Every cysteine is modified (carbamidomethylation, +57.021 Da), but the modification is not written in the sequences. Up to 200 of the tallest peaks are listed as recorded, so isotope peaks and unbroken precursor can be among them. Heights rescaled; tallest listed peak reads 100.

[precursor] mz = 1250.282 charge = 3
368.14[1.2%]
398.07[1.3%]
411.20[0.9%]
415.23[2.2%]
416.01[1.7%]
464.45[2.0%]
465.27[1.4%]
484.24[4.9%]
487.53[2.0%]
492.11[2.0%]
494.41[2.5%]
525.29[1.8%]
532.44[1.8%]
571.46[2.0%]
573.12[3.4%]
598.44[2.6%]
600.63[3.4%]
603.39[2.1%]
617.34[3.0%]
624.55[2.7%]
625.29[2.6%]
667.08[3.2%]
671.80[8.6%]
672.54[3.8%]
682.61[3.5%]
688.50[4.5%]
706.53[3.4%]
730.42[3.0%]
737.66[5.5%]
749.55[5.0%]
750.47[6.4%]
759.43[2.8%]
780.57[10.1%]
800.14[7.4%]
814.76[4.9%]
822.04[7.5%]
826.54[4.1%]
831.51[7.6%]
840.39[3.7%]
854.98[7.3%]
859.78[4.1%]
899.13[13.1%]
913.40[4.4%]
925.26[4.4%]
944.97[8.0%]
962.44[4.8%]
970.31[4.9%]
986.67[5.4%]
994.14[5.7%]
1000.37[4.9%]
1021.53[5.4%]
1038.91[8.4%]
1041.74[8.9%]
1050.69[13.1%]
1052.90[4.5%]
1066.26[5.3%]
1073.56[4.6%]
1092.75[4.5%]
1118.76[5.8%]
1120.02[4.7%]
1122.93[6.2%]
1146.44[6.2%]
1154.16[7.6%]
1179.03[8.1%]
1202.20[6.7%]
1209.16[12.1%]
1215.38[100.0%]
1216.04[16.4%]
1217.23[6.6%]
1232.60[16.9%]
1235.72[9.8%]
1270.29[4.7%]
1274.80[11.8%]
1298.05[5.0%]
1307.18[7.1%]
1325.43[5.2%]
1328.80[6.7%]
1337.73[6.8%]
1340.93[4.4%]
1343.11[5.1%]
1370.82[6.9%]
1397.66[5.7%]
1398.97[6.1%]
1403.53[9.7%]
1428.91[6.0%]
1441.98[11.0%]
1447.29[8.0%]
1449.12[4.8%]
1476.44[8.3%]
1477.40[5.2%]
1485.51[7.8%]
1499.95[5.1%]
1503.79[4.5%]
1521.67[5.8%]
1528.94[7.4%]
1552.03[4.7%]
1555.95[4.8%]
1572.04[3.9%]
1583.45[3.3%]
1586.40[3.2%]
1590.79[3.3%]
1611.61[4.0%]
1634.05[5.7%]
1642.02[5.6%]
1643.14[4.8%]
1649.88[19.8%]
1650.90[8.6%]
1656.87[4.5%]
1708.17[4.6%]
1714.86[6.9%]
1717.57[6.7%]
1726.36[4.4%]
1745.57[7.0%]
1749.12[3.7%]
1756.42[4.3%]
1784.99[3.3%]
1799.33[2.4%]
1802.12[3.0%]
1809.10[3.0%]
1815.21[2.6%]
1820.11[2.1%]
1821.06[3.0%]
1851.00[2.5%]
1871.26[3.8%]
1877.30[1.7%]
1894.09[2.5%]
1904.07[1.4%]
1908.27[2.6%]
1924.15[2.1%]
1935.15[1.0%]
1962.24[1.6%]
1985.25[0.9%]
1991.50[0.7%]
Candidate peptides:
1) FAQLLEEIKQQLNSTADAVQEQDQQLSN[Deamidated]NFGLQ (60%)
2) FAQLLEEIKQQLNSTADAVQEQDQQLSNN[Deamidated]FGLQ (30%)
Source protein: Type VII secretion system extracellular protein A (esxA, P0C046)
Measured neutral mass: 3747.824 Da
Ions assigned for the leading candidate: 464.45 [y4]; 780.57 [y7]; 831.51 [b7]; 899.13 [b16-H2O²⁺]; 1021.53 [y9]; 1041.74 [b19-H2O²⁺]; 1050.69 [b19²⁺]; 1179.03 [b21²⁺]; 1328.80 [b11]; 1403.53 [y25²⁺]; 1428.91 [b25²⁺]; 1441.98 [b12]; 1476.44 [b26-H2O²⁺]; 1485.51 [b26²⁺]; 1503.79 [y13-H2O]; 1528.94 [b27²⁺]; 1555.95 [b13]; 1586.40 [b28²⁺]; 1649.88 [y14]; 1650.90 [y14 13C]; 1745.57 [b31²⁺]; 1815.21 [b16]; 1820.11 [y16]; 1935.15 [y17]

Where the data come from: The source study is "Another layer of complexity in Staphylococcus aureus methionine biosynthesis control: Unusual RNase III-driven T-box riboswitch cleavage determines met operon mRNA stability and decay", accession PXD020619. Sample organism: Staphylococcus aureus subsp. aureus str. Newman. Conditions of this sample: strain: Newman; material: cells; medium: chemically defined medium without methionine; treatment: methionine addition after methionine deprivation; dose: 10 mM methionine. Peptides were generated by digestion with trypsin. Fragment tolerance: 0.5 m/z.